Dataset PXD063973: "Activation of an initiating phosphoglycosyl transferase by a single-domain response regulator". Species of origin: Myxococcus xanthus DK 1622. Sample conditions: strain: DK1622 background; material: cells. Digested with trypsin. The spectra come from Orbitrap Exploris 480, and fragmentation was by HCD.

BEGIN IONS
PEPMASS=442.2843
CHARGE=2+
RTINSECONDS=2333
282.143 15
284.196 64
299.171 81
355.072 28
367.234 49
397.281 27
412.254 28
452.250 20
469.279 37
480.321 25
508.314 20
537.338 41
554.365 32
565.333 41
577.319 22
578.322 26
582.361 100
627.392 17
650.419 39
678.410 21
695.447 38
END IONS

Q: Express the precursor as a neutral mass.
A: Take the m/z, subtract 1.00728, multiply what remains by 2, and you get 882.554 Da.

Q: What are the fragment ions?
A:
b_3 +LGQ 299.171
b_4 +I 412.254
b_6 +LG 582.361
b_7 +L 695.447
y_3-H2O 284.196
b_3-NH3 282.143
b_5-NH3 508.314
b_6-NH3 565.333
b_7-NH3 678.410
a_6 554.365
internal-ILGL 397.281

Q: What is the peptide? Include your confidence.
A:
- LGQILGLLG: strong, 95%